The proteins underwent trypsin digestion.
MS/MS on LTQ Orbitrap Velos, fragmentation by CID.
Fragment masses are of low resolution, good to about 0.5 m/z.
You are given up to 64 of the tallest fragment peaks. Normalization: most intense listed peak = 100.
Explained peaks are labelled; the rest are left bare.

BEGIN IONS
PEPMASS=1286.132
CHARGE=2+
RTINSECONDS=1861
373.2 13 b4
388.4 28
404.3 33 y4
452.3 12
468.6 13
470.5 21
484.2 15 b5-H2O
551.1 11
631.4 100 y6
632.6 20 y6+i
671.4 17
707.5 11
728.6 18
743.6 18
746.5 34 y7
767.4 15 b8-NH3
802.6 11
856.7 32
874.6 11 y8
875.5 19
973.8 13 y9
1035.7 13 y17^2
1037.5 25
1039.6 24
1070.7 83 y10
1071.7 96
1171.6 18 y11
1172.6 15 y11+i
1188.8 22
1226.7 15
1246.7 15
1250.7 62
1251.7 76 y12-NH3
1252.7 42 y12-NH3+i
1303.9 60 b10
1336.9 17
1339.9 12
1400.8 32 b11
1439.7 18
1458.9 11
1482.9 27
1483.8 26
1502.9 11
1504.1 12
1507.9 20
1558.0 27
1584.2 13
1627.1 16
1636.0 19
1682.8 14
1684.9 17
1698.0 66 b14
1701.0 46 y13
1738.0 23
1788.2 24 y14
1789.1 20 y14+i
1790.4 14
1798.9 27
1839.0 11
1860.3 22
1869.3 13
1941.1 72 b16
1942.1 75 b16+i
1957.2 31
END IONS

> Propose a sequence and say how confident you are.
- [+42.0106]-SGEGENPASK[+304.2054]PTPVQDVQGDGR (near certain)

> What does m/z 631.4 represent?
m/z 631.4 is labelled y6, which refers to the last 6 residues (VQGDGR), charge 1+.

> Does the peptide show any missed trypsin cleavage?
None present.

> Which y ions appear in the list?
y4, y6, y7, y8, y9, y10, y11, y13, y14 and y17.